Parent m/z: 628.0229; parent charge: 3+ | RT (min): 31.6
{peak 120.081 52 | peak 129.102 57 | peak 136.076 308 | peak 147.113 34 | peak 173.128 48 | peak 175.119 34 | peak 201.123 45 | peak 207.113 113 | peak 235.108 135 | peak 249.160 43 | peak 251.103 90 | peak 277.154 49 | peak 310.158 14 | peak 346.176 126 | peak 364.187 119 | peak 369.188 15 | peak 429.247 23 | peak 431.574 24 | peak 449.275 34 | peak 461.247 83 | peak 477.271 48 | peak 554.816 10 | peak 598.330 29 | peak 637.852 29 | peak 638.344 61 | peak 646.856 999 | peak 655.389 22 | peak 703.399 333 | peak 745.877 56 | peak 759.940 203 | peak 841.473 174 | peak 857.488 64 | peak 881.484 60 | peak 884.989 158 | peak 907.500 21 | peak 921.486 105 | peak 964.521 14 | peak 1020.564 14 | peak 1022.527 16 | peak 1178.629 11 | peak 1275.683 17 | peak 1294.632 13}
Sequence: LSYLLPSARPELGVGPGR - very high, 99%
Calculated mass: 1881.0472 Da
Explained intensity: 79%
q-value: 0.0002
Protein: Dual E2 ubiquitin-conjugating enzyme/E3 ubiquitin-protein ligase BIRC6 (BIRC6, Q9NR09)
Order not shown by the fragments: A8-R9, P10-E11, L12-G17
Peaks accounted for: Imm-Y 136.076; a_2 173.128; y_1 175.119; b_2 201.123; internal YL-CO 249.160; internal SY 251.103; internal YL 277.154; b_3-H2O 346.176; b_3 364.187; y_4-NH3 369.188; a_4 449.275; b_4 477.271; y_11++ 554.816; y_12++ 598.330; y_13-H2O++ 637.852; y_13-NH3++ 638.344; y_13++ 646.856; y_7 655.389; y_14++ 703.399; y_15++ 759.940; y_16++ 841.473; y_9 881.484; y_17++ 884.989; y_10-NH3 1020.564; y_12-NH3 1178.629; y_13-NH3 1275.683

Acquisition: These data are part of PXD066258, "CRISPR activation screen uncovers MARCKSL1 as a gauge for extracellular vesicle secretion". The sample material stems from Homo sapiens. The study asks how cells balance plasma membrane budding and late endosome fusion in extracellular vesicle release, following up a CRISPRa screen that identified MARCKSL1 as a regulator of CD63 surface display. These runs are gel bands from TurboID proximity biotinylation pull-downs used to find MARCKSL1 interaction partners in human cells. enzyme=trypsin. Peptide fragmentation: HCD.